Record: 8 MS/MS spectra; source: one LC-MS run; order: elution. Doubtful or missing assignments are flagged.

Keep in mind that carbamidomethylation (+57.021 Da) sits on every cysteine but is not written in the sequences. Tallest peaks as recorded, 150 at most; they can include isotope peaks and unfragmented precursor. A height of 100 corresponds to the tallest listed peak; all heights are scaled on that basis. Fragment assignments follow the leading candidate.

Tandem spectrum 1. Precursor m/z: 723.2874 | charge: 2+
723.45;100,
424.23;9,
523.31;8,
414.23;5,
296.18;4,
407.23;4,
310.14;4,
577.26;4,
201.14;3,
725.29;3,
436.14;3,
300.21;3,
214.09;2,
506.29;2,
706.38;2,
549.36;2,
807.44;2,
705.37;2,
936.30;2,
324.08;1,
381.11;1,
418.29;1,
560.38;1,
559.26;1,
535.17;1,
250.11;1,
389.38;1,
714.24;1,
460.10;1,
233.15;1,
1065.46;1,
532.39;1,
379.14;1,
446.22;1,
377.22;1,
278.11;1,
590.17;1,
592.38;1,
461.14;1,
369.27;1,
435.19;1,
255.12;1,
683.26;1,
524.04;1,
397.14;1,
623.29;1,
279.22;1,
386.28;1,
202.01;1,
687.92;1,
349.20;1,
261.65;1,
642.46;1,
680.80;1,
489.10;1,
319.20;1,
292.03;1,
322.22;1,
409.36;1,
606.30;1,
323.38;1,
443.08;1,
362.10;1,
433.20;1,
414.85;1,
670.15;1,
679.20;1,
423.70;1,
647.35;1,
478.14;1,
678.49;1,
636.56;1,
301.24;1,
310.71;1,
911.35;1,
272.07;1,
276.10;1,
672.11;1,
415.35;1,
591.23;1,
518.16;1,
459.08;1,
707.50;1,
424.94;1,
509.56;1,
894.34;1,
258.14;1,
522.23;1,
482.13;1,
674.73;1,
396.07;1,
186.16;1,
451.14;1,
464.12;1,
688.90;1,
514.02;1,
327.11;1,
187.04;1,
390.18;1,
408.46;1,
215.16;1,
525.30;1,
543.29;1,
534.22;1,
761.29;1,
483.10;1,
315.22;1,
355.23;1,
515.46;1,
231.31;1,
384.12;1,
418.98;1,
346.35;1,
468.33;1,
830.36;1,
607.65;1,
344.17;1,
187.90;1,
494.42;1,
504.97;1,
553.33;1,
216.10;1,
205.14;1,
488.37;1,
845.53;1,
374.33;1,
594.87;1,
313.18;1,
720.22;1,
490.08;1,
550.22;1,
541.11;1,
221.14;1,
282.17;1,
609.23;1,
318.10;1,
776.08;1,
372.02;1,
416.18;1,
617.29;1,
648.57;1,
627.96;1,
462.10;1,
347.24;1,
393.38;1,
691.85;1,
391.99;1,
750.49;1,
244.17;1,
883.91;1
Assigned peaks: y2-H2O 258.14, y2 276.10, a2 296.18, b2 324.08, b3 381.11, y3 436.14, a4 482.13, y4 535.17, y5 606.30, p-H2O++ 714.24, y7 807.44, b8 911.35, y8 936.30, y9 1065.46
Shortlist: {"CYGEESNAVCEK": "80%"}

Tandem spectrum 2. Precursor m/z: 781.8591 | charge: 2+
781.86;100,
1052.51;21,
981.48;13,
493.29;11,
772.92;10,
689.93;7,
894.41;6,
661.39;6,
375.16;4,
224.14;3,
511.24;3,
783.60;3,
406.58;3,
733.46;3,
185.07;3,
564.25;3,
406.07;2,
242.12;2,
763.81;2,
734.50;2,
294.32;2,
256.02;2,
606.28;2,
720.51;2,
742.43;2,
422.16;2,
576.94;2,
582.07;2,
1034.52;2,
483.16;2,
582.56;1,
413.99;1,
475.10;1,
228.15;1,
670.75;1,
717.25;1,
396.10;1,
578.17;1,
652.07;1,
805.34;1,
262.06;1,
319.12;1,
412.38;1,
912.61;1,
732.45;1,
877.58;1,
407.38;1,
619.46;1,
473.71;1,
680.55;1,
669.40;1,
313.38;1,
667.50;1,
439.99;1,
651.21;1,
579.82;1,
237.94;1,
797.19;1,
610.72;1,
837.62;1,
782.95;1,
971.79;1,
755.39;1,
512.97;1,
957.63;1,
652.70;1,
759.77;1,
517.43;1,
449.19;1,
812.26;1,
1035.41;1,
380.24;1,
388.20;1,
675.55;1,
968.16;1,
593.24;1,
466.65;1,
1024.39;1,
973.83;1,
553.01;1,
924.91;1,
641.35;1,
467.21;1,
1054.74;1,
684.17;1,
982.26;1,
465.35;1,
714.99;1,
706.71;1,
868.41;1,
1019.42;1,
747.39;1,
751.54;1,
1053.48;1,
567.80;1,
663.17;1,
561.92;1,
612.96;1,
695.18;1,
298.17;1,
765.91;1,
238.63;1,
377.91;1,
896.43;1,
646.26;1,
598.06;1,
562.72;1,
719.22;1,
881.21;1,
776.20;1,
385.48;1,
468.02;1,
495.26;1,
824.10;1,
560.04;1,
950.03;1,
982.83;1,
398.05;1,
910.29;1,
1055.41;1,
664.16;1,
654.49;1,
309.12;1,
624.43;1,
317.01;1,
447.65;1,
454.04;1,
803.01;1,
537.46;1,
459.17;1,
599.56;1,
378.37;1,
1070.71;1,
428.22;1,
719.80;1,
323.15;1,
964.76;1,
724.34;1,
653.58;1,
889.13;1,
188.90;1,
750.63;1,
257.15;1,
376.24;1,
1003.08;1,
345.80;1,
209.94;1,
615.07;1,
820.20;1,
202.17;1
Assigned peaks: b2 185.07, b3-H2O 224.14, b3 242.12, y2 262.06, y3 319.12, y4-H2O 388.20, y4 406.07, b5-H2O 422.16, b6-H2O or y5 493.29, b6 511.24, b7-H2O 564.25, y6 606.28, y13++ 661.39, b8 669.40, y14++ 689.93, y15++ 733.46, p-H2O++ 772.92, y8 894.41, y9 981.48, y10-H2O 1034.52, y10-H2O 13C 1035.41, y10 1052.51
Shortlist: {"PSGPTAASCQLSSGDK": "99%"}
Mods: only the fixed ones | Elemental formula: C62H103N19O26S | Bond coverage: 10 of 15

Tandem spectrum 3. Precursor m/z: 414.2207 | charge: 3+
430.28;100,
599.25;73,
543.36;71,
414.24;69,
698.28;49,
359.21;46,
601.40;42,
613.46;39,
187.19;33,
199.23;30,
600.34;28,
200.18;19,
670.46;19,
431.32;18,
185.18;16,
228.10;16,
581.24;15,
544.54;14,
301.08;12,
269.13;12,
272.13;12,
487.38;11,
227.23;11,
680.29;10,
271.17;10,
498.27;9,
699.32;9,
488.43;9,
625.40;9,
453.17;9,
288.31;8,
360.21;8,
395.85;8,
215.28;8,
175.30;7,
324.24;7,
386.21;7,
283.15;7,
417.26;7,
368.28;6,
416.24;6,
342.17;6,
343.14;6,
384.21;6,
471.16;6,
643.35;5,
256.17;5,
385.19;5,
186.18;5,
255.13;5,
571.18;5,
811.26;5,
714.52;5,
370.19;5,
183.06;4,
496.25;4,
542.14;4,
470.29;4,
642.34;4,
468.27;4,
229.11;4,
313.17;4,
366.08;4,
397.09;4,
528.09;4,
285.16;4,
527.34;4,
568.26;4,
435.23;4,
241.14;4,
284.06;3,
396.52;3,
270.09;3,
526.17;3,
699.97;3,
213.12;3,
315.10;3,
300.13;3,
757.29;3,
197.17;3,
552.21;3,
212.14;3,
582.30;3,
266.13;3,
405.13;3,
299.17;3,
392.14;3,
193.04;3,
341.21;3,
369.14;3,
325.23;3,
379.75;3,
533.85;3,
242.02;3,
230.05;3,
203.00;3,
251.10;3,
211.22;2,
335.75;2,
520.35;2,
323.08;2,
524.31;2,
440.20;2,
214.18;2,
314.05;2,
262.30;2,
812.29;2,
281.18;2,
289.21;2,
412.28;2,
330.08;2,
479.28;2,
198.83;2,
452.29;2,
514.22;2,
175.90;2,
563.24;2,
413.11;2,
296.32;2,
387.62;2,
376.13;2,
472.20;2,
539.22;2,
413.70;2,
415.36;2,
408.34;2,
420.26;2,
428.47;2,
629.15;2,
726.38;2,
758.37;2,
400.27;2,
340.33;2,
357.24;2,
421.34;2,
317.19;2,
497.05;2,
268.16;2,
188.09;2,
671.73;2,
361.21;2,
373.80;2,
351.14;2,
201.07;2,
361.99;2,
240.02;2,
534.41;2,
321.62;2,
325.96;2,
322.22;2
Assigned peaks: b2 269.13, y2-NH3 271.17, y2 288.31, y3 359.21, y3 13C 360.21, b3 384.21, y4 430.28, y4 13C 431.32, b4-H2O 453.17, b4 471.16, b4 13C 472.20, y5 543.36, y5 13C 544.54, b6-H2O 581.24, b6-H2O 13C 582.30, b6 599.25, b6 13C 600.34, y6-NH3 625.40, b7-H2O 680.29, b7 698.28, b7 13C 699.32
Shortlist: {"HMN[Deamidated]SAGVLAALR": "98%"}
Mods: deamidation on N3 | Elemental formula: C52H89N17O16S | Bond coverage: 8 of 11

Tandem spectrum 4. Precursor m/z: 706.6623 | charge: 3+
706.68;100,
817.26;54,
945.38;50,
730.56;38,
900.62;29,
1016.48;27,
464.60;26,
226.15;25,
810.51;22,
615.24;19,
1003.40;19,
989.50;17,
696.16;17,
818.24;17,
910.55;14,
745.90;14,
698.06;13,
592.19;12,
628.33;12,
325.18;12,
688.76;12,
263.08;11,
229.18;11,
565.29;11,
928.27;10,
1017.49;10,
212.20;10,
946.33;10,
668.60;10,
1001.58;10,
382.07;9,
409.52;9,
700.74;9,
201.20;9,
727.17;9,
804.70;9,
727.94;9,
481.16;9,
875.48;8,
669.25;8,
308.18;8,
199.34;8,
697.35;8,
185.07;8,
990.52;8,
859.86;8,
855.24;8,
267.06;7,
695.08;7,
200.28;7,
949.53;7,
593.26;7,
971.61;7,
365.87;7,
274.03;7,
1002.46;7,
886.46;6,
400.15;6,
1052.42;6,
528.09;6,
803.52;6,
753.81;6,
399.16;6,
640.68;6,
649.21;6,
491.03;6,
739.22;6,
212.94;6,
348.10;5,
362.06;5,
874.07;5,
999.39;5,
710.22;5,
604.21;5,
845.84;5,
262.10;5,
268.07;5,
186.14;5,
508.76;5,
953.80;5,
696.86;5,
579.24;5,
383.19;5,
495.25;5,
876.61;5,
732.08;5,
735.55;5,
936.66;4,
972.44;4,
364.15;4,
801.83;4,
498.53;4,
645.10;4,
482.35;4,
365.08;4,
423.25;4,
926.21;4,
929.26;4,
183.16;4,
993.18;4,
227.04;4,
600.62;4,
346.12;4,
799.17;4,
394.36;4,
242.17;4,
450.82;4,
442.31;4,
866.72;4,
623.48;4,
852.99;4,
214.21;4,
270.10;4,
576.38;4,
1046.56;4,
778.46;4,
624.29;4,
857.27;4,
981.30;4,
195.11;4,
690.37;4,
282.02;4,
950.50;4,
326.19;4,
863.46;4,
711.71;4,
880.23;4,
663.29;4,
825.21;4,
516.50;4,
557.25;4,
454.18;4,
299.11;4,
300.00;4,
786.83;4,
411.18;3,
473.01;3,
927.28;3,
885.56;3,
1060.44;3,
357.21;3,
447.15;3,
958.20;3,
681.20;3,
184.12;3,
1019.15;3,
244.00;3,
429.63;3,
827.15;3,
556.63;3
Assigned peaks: b2 212.20, y2 262.10, b3 299.11, b4-H2O or y3-NH3 382.07, y3 399.16, b4 400.15, y12+++ 464.60, b9++ 495.25, y9++ 508.76, y4 528.09, y10++ 565.29, y5 615.24, b6 628.33, b13++ 695.08, y12++ 696.16, y6 730.56, y13++ 745.90, y14++ 810.51, y7 817.26, y7 13C 818.24, y16++ 910.55, y8 945.38, y8 13C 946.33, b9 989.50, b9 13C 990.52, y9 1016.48, y9 13C 1017.49
Shortlist: {"NPSTVEVFDLAQSN[Deamidated]SEHSR": "90%"}
Mods: deamidation on N14 | Elemental formula: C88H136N26O35 | Bond coverage: 15 of 18

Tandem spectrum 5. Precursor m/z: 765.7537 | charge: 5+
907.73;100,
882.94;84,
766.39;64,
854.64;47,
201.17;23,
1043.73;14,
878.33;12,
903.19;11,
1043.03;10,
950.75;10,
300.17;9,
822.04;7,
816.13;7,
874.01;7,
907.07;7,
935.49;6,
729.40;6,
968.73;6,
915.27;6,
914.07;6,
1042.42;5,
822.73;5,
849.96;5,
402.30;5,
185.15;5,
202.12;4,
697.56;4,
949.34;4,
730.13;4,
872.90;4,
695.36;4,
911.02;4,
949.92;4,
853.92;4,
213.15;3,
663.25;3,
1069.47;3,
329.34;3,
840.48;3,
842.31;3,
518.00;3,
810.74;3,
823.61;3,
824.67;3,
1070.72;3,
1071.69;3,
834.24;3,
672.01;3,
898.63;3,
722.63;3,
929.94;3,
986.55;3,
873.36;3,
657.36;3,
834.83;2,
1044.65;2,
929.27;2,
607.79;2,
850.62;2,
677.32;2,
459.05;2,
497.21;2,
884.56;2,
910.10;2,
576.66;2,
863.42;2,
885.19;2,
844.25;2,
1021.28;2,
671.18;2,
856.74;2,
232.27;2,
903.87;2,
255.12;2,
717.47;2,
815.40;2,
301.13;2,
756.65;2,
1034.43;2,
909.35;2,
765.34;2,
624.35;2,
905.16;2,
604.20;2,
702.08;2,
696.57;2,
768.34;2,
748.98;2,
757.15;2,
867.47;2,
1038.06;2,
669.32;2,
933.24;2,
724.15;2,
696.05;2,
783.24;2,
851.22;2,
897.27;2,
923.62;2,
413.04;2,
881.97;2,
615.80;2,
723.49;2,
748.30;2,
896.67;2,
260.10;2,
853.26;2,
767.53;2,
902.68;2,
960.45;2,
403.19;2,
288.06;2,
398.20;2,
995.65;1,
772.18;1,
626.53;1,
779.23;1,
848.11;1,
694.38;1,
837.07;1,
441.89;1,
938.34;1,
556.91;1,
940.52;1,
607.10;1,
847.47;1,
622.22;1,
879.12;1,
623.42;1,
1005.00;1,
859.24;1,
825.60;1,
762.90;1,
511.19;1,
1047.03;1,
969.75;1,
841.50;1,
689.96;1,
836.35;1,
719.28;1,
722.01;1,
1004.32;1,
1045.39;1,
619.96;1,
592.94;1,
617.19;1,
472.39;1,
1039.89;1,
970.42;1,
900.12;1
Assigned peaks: b2 201.17, b3 300.17, y3 402.30, y3 13C 403.19, y5 677.32, b6 697.56, y6 840.48, y6 13C 841.50, y24+++ 1043.73, y8 1069.47
Shortlist: {"SLVLQRPQTWGDCVTWACHHWHTQYCN[Deamidated]NIR": "90%", "SLVLQRPQTWGDCVTWACHHWHTQYCNN[Deamidated]IR": "5%"}
Too few site-determining ions to place the modification firmly.
Mods: deamidation on N27 | Elemental formula: C167H242N52O47S3 | Bond coverage: 7 of 29

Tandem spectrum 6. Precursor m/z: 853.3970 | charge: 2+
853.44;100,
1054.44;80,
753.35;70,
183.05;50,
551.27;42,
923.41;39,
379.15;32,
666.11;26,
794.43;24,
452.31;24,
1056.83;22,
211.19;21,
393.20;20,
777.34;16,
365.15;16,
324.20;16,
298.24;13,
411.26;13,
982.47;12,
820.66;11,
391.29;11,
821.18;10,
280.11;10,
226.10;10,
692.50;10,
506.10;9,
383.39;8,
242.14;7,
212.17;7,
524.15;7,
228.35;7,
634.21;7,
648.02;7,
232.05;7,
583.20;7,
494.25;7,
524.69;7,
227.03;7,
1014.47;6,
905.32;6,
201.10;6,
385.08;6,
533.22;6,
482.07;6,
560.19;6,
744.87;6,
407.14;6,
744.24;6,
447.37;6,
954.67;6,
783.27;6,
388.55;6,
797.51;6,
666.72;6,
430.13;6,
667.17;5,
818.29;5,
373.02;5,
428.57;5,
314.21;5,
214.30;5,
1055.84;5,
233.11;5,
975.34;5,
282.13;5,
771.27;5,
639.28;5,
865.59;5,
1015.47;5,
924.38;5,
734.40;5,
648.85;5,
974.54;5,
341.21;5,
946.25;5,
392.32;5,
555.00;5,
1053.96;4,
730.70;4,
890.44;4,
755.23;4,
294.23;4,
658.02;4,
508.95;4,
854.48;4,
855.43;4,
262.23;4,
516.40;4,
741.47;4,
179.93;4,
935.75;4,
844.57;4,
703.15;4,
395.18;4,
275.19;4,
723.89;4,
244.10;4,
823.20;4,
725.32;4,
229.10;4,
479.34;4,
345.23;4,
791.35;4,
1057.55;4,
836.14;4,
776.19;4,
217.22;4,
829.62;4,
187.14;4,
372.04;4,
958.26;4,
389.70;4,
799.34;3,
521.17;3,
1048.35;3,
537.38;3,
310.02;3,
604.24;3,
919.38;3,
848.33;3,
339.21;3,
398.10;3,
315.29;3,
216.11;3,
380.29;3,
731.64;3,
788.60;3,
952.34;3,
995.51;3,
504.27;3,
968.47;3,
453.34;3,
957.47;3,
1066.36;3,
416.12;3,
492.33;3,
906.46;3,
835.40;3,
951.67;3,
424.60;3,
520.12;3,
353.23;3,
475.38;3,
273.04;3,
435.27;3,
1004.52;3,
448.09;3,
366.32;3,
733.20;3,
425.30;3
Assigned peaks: b2-H2O 183.05, b2 201.10, y2 232.05, b3-H2O 280.11, b3 298.24, y3 379.15, y3 13C 380.29, b4-H2O 393.20, b4 411.26, y4 494.25, y5-H2O 533.22, y5 551.27, y6 666.11, y13++ 753.35, y7-NH3 777.34, y7 794.43, y8 923.41, y8 13C 924.38, y9 1054.44
Shortlist: {"EAPILQMEQN[Deamidated]GDFGR": "99%"}
Mods: deamidation on N10 | Elemental formula: C72H112N20O26S | Bond coverage: 11 of 14

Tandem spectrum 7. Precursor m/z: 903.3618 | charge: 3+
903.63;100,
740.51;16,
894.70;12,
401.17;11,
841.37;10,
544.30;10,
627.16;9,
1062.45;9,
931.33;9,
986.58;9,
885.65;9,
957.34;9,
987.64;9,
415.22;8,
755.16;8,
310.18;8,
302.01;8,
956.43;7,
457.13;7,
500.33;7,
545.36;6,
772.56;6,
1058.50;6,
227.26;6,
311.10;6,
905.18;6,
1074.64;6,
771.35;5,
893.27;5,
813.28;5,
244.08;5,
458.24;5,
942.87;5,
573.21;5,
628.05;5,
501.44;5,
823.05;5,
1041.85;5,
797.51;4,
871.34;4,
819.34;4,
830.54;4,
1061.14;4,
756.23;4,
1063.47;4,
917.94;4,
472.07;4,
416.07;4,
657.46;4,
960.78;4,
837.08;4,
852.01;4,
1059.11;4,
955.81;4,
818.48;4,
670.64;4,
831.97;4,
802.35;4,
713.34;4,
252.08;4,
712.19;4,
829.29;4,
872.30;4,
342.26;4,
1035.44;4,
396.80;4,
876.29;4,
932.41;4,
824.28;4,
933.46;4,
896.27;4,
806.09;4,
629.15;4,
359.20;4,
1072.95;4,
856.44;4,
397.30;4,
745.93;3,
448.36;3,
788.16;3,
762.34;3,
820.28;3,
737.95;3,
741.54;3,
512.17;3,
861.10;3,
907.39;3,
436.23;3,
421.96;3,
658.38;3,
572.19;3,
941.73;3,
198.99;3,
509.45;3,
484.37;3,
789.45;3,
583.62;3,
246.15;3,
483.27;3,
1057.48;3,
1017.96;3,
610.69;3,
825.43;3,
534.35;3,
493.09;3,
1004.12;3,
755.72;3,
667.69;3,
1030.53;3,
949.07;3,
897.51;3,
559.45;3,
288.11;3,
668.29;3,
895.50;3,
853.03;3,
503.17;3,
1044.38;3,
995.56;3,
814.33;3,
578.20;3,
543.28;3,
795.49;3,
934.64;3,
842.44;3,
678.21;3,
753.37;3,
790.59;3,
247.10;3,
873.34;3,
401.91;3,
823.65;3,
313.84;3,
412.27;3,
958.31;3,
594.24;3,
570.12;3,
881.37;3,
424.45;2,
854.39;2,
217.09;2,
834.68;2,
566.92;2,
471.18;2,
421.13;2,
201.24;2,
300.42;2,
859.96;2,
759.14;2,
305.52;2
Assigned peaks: b2 252.08, y2 310.18, b3 415.22, y3 457.13, b4 512.17, y4 544.30, b5 627.16, b5 13C 628.05, b12++ 737.95, y6-H2O 753.37, y12++ 755.16, y6 771.35, y13++ 813.28, b7 841.37, b7 13C 842.44, y7 931.33, y7 13C 932.41, b8 956.43, y8 1062.45, y8 13C 1063.47
Shortlist: {"HNYPDLTDQDCN[Deamidated]GDMCNLSFYK": "90%", "HNYPDLTDQDCNGDMCN[Deamidated]LSFYK": "5%"}
Too few site-determining ions to place the modification firmly.
Mods: deamidation on N12 | Elemental formula: C113H162N30O42S3 | Bond coverage: 15 of 21

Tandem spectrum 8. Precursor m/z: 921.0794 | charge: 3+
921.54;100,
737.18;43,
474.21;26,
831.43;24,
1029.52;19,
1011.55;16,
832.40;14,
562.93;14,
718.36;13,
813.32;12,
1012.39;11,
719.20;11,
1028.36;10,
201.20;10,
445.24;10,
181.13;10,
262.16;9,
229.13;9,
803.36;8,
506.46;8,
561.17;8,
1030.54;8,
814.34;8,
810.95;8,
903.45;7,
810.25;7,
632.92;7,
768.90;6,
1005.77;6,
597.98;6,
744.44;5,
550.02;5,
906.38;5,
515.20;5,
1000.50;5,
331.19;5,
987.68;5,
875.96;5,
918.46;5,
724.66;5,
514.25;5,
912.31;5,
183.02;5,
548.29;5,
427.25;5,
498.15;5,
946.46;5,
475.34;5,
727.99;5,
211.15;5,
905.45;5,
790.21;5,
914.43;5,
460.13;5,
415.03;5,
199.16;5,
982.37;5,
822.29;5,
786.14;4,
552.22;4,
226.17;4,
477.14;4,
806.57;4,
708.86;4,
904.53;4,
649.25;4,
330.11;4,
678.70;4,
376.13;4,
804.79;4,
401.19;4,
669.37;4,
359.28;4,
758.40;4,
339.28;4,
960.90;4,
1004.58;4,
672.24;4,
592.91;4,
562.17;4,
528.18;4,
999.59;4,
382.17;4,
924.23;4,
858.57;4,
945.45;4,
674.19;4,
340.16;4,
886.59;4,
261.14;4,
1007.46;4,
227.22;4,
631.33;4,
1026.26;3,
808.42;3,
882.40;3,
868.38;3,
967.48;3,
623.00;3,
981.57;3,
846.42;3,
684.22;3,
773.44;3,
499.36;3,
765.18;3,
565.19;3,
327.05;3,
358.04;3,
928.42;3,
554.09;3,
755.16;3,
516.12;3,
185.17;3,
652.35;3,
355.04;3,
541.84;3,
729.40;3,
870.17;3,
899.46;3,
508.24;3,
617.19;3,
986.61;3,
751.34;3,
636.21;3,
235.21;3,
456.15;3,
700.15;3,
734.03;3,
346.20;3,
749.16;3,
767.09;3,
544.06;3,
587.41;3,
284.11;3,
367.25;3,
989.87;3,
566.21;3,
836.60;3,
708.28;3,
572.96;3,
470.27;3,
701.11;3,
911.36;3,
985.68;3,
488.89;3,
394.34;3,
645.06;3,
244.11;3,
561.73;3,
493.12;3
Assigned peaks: b2 211.15, y2-H2O 244.11, y2 262.16, b4-H2O 427.25, b4 445.24, y4-H2O 456.15, y4 474.21, y4 13C 475.34, y5 561.17, y6 708.28, b7 718.36, y12++ 737.18, b8 831.43, b8 13C 832.40, y7 868.38, b9 928.42, b10-H2O 1011.55, b10-H2O 13C 1012.39, y8 1028.36, b10 1029.52, b10 13C 1030.54
Shortlist: {"PLFSASDLPTLFPMTDCCFSPDDK": "99%"}
Mods: only the fixed ones | Elemental formula: C122H181N27O40S3 | Bond coverage: 13 of 23

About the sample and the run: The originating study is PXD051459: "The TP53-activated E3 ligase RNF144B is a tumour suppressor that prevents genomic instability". Material from Mus musculus was analysed. Sample details: material: oncogene-expressing (E1A, HRas G12V) mouse embryonic fibroblasts; genotype: Rnf144b knockdown (shRNA); medium: DMEM with 10% FBS. Enzyme: trypsin. Tandem mass spectra were obtained on Orbitrap Eclipse by means of HCD fragmentation. The fragment scans are low resolution (about ±0.5 m/z).